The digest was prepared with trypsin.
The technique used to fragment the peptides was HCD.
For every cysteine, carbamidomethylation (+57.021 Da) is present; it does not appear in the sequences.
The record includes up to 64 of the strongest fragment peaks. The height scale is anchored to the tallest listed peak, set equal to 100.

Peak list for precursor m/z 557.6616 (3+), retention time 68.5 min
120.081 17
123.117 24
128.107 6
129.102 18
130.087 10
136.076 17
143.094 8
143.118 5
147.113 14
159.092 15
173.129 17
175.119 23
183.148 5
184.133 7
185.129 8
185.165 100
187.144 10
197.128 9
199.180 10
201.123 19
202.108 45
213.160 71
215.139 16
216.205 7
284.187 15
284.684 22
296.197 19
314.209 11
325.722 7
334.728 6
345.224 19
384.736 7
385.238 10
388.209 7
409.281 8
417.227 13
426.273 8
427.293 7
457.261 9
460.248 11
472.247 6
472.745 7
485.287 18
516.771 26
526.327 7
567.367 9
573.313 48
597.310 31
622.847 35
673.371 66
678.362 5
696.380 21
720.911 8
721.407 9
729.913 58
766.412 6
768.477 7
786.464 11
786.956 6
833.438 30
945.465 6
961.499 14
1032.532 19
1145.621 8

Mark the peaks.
{"175.12": "y1 +R", "345.22": "y3 +VA", "460.25": "y4 +D", "597.31": "y5 +H", "696.38": "y6 +V", "833.44": "y7 +H", "417.23": "y7^2+", "961.50": "y8 +Q", "1032.53": "y9 +A", "516.77": "y9^2+", "1145.62": "y10 +L", "573.31": "y10^2+", "622.85": "y11^2+ +V", "673.37": "y12^2+ +T", "729.91": "y13^2+ +L", "213.16": "b2 +VL", "427.29": "b4 +LT", "678.36": "y6-18", "472.25": "y8-18^2+", "720.91": "y13-18^2+", "409.28": "b4-18", "185.17": "a2", "173.13": "internal-TV-28", "185.13": "internal-LA", "187.14": "internal-LT-28", "197.13": "internal-LT-18", "201.12": "internal-TV", "215.14": "internal-LT", "296.20": "internal-LTV-18", "314.21": "internal-LTV", "721.41": "y13-18^2+ isotope"}

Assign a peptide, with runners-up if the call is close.
  VLLTVLAQHVHDVAR 99%